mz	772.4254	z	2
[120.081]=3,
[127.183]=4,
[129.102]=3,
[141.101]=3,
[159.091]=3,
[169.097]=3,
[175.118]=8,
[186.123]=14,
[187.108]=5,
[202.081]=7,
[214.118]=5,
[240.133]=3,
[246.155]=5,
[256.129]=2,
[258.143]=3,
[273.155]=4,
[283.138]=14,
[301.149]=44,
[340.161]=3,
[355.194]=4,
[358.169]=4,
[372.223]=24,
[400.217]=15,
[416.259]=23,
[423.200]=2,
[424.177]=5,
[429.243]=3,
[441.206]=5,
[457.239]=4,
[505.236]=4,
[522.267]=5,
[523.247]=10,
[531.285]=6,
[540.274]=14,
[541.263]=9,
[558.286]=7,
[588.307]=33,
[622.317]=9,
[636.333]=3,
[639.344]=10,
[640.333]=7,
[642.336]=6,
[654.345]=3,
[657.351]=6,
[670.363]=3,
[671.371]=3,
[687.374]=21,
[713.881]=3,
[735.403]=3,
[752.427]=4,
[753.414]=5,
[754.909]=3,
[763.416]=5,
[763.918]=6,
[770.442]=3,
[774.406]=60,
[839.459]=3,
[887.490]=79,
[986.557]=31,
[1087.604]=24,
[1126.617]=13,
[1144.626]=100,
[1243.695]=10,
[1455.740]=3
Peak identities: 175.12 y(1) | 246.16 y(2) | 416.26 y(4) | 531.29 y(5) | 588.31 y(6) | 687.37 y(7) | 887.49 y(9) | 1087.60 y(11) | 1144.63 y(12) | 1243.70 y(13) | 187.11 b(2) | 301.15 b(3) | 400.22 b(4) | 457.24 b(5) | 657.35 b(7) | 1126.62 y(12)-H2O | 670.36 y(14)-H2O^2 | 713.88 y(15)-H2O^2 | 169.10 b(2)-H2O | 283.14 b(3)-H2O | 639.34 b(7)-H2O | 640.33 b(7)-NH3 | 839.46 b(9)-H2O | 273.16 a(3) | 372.22 a(4) | 429.24 a(5) | 763.42 precursor-H2O^2 | 186.12 internal NV-CO | 202.08 internal SN | 214.12 internal NV | 240.13 internal GSL-H2O | 258.14 internal GSL | 358.17 internal SNVG | 763.92 precursor-H2O^2 isotope
Ranked matches:
* VSNVGSLVTVGDGIAR - 0.70
Observed mass: 1542.836 Da

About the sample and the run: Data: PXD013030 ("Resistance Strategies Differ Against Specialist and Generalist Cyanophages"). Recorded for this sample: organism: Synechococcus; treatment: cyanophage infection. Proteins were cut into peptides with trypsin. Mass spectrometer Q Exactive, fragmentation HCD.